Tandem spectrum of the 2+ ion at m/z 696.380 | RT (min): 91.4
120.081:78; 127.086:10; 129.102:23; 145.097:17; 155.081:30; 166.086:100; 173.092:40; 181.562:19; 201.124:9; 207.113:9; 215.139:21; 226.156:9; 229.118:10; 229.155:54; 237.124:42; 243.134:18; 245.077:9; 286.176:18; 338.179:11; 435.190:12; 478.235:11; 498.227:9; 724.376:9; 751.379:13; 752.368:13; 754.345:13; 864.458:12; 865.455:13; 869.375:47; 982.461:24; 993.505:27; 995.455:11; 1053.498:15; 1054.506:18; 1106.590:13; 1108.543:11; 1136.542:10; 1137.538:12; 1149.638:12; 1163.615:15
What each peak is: y2+ +PL (229.155), y3+ +G (286.176), y11+ (1149.638), b2+ +LE (243.134), b7+ (752.368), b8+ +L (865.455), b9+ +Q (993.505), b10+ +I (1106.590), b11+ +G (1163.615), a2+ (215.139)
Call: LESVDAHLQIGPL
Confidence in the match: highly likely, 90%
Other candidates: EIHKEDLQLGIP [less likely, 5%]
More than one peptide fits the precursor and some of the fragments.
Chemical formula: C62H102N16O20
Monoisotopic mass: 1390.7456 Da
Matched intensity: 24%
Cleavages seen: 6 of 12
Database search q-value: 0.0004
Source protein: E3 ubiquitin-protein ligase TRIM47 (TRIM47, Q96LD4)
Species: Homo sapiens
Precursor neutral mass: 1390.745 Da
Order not fixed by the main ion series: L1-E2, S3-H7, P12-L13
Probably co-isolated: FSKFDEDLATAF, 2+, precursor 695.83. Ions: y1+ (166.086), y2+ (237.124), b6+ (754.345), b7+ (869.375), b8+ (982.461), b9+ (1053.498)

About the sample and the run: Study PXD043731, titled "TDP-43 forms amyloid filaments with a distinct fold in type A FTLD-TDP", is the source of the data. Sample origin: Homo sapiens. The digesting enzyme was chymotrypsin. Fragmentation: HCD; instrument: Orbitrap Eclipse.